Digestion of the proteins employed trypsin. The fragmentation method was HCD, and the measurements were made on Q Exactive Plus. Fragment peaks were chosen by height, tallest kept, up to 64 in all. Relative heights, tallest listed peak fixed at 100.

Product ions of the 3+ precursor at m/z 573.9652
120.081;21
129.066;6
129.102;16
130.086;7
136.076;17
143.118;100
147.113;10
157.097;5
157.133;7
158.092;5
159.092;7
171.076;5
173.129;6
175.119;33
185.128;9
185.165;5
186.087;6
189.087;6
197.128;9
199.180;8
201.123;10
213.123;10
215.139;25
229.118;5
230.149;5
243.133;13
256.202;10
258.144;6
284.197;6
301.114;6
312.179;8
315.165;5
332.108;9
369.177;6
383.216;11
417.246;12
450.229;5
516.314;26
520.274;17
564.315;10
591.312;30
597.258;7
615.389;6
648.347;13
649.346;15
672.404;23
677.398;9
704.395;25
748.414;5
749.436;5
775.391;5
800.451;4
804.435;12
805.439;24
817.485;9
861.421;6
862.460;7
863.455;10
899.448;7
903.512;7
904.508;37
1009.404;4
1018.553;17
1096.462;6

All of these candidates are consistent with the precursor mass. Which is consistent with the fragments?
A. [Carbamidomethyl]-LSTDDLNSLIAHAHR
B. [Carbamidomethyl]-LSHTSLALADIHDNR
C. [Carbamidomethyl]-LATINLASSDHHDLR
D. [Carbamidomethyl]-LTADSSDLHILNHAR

A: [Carbamidomethyl]-LSTDDLNSLIAHAHR. Matched b and y ion counts: 11 for A, 3 for B, 2 for C and 3 for D.

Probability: 0.85
Peak assignments: 143.118 -> a1, 158.092 -> y1-17, 175.119 -> y1, 230.149 -> a2, 258.144 -> b2, 312.179 -> y2, 315.165 -> int(LNS), 332.108 -> int(TDD), 383.216 -> y3, 520.274 -> y4, 591.312 -> y5, 704.395 -> y6, 775.391 -> y14(2+), 800.451 -> y7-17, 817.485 -> y7, 904.508 -> y8, 1018.553 -> y9